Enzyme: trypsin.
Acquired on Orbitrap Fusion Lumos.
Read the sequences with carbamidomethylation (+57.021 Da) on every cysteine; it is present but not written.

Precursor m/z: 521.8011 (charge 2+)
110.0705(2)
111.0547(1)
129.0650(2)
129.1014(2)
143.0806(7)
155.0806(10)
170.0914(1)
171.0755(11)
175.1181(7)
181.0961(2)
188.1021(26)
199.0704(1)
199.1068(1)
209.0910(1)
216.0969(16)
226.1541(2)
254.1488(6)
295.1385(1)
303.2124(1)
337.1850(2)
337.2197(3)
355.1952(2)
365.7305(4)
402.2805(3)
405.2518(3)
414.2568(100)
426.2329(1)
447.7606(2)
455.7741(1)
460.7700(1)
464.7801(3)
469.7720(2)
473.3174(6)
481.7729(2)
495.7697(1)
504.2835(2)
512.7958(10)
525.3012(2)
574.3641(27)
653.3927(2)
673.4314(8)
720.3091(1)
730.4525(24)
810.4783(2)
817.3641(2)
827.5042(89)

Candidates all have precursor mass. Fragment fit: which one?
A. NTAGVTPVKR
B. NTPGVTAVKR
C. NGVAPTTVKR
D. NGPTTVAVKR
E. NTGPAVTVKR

Answer: B (NTPGVTAVKR).

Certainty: high, 99%
Fragment matches:
155.0806  int(PG)
175.1181  y1
181.0961  int(TP-H2O)
188.1021  a2
199.0704  b2-NH3
199.1068  int(TP)
216.0969  b2
254.1488  int(PGV)
295.1385  b3-H2O
303.2124  y2
337.2197  y6^2
355.1952  int(TPGV)
365.7305  y7^2
402.2805  y3
405.2518  y8-H2O^2
414.2568  y8^2
426.2329  b9-NH3^2
455.7741  y9-H2O^2
464.7801  y9^2
473.3174  y4
512.7958  p-H2O^2
525.3012  int(PGVTAV)
574.3641  y5
673.4314  y6
730.4525  y7
810.4783  y8-NH3
827.5042  y8